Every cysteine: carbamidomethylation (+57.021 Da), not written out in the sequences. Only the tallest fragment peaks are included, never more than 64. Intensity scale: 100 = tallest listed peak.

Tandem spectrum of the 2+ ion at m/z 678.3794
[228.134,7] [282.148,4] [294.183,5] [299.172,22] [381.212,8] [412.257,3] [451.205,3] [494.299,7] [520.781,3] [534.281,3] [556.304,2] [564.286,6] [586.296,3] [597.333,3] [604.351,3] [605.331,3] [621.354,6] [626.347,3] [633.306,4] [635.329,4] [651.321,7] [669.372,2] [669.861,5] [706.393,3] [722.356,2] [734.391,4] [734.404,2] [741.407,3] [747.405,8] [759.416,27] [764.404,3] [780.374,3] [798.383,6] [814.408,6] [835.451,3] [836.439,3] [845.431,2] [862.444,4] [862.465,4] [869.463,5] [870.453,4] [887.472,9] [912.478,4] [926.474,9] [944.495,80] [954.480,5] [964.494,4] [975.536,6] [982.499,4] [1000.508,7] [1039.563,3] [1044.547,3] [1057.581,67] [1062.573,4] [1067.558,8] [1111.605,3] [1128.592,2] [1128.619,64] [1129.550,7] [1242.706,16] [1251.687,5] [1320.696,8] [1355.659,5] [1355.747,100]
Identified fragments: 294.183 -> y2 +FK, 381.212 -> y3 +S, 494.299 -> y4 +L, 759.416 -> y6 +HQ, 887.472 -> y7 +Q, 944.495 -> y8 +G, 1057.581 -> y9 +I, 1128.619 -> y10 +A, 621.354 -> y11++ +L, 228.134 -> b2 +NL, 299.172 -> b3 +A, 412.257 -> b4 +I, 597.333 -> b6 +GQ, 734.391 -> b7 +H, 862.444 -> b8 +Q, 975.536 -> b9 +L, 1062.573 -> b10 +S, 605.331 -> b11++ +F, 604.351 -> y5-H2O, 741.407 -> y6-H2O, 869.463 -> y7-H2O, 870.453 -> y7-NH3, 926.474 -> y8-H2O, 1039.563 -> y9-H2O, 520.781 -> y9-NH3++, 1111.605 -> y10-NH3, 556.304 -> y10-NH3++, 282.148 -> b3-NH3, 845.431 -> b8-NH3, 1044.547 -> b10-H2O, 669.372 -> p-H2O++, 669.861 -> p-NH3++, 1355.747 -> p, 451.205 -> GQHQ internal
Proposed sequence: NLAIGQHQLSFK
Certainty: almost certain, 99%
Mods: none
Chemical formula: C61H98N18O17
Monoisotopic mass: 1354.7357 Da
Precursor mass error: +6.3 ppm
Bonds covered: 11 of 11
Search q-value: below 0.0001
Order not fixed by the main ion series: none

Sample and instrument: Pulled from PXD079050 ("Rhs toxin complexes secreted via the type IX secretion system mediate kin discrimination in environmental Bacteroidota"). Source species: Chryseobacterium nematophagum. Experimental condition: material: culture supernatant (secreted proteins); genotype: wild type; time: overnight culture; extract: TCA precipitation. The protease used was trypsin. Run on timsTOF HT.